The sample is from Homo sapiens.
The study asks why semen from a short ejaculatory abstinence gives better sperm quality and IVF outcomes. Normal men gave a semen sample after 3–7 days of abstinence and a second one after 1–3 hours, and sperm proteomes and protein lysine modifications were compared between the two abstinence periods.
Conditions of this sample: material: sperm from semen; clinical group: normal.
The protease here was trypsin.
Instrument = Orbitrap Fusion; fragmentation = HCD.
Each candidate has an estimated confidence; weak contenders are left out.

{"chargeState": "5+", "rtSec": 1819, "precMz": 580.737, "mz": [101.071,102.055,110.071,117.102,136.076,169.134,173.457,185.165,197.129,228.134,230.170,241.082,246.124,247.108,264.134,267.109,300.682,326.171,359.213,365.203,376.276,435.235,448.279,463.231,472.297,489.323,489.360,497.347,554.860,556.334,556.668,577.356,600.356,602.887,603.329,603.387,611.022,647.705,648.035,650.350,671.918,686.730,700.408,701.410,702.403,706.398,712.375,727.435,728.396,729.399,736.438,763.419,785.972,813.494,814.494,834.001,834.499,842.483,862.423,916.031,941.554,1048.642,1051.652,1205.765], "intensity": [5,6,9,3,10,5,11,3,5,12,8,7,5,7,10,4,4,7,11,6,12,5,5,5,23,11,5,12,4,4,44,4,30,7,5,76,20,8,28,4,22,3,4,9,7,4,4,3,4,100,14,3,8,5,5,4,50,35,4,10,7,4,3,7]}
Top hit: [TMT6plex]-ELQELVQYPVEHPDK[TMT6plex]FLK[TMT6plex], 0.99
Modified residues: a TMT 6/10/11-plex tag on the N-terminus, a TMT 6/10/11-plex tag on K15 and a TMT 6/10/11-plex tag on K18 | Elemental formula: C127[13C]12H218N27[15N]3O36 | Intensity explained: 76% | Bond coverage: 16 of 17 | Protein: Transitional endoplasmic reticulum ATPase (VCP, P55072) | Precursor neutral mass: 2898.649 Da | Order not fixed by the main ion series: K15-F16
Assigned peaks: 729.399 b4; 603.387 y6 2+; 834.499 y10 2+; 556.668 y10 3+; 842.483 b5; 600.356 b3; 472.297 b2; 671.918 y7 2+; 611.022 y11 3+; 736.438 y8 2+; 376.276 y1; 228.134 internal VQ; 497.347 y4 2+; 359.213 b1; 916.031 y11 2+; 136.076 immonium Y; 110.071 immonium H; 785.972 y9 2+; 230.170 whole tag; 941.554 b6; 1205.765 y6; 326.171 internal PVE; 102.055 immonium E; 814.494 a5; 463.231 internal PVEH; 448.279 y7 3+; 169.134 internal PV-CO; 101.071 immonium Q; 197.129 internal PV; 489.360 y2; 554.860 y5 2+; 267.109 internal EH; 712.375 b4-NH3; 727.435 y8-H2O 2+; 686.730 y13 3+